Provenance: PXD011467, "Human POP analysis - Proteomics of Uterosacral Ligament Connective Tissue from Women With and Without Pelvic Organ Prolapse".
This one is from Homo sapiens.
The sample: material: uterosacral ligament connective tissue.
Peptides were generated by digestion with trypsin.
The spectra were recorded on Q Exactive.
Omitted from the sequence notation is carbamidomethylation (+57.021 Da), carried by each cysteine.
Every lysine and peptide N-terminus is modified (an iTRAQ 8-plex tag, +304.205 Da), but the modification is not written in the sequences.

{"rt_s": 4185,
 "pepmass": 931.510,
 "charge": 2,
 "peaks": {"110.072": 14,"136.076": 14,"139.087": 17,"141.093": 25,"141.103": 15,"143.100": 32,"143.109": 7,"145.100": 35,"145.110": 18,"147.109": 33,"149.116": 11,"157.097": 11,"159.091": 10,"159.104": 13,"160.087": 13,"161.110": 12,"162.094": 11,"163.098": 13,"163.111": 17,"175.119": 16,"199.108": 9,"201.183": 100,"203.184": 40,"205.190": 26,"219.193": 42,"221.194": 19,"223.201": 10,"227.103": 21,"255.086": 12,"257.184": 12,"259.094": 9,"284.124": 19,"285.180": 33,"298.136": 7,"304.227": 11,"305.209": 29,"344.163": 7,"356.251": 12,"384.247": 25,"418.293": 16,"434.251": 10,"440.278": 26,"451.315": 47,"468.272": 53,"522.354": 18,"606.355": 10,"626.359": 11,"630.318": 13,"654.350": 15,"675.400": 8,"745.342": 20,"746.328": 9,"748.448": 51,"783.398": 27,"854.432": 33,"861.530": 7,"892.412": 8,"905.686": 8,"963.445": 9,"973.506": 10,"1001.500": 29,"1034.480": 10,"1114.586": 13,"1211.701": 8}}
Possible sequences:
- YWEAFLPEAK	high
Mods: only the fixed ones | Formula: C76[13C]14H132N18[15N]2O22 | Precursor neutral mass: 1861.005 Da
Assigned peaks:
- immonium Y, 136.076
- immonium W, 159.091
- tag ion, 305.209
- a1, 440.278
- y1, 451.315
- b1, 468.272
- y2, 522.354
- a2, 626.359
- b2, 654.350
- y4, 748.448
- b3, 783.398
- b4, 854.432
- y5, 861.530
- a5, 973.506
- b5, 1001.500
- b6, 1114.586